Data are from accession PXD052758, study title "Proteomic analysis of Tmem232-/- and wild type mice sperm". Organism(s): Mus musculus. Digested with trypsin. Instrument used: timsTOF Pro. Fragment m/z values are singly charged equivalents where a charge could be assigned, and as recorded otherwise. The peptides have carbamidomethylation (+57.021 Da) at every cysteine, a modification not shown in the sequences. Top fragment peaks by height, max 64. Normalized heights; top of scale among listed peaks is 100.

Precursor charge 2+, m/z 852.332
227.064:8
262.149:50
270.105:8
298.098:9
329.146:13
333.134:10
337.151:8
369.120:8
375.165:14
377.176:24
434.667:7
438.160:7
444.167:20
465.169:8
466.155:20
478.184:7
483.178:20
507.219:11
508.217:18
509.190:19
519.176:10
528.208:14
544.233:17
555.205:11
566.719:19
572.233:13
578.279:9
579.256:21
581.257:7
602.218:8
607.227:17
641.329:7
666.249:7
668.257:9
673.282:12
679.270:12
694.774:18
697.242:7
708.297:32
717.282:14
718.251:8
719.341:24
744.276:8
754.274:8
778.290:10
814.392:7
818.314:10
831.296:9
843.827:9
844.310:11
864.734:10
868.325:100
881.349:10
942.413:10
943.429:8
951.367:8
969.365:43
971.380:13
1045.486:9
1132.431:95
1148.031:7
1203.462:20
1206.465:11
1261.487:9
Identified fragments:
y2 +SR 262.149
y8 943.429
b4 444.167
b2-NH3 227.064
b3-NH3 298.098
prec-NH3++ 843.827
Possible sequences:
- ENAEDSDAETQDHSR, probability 60%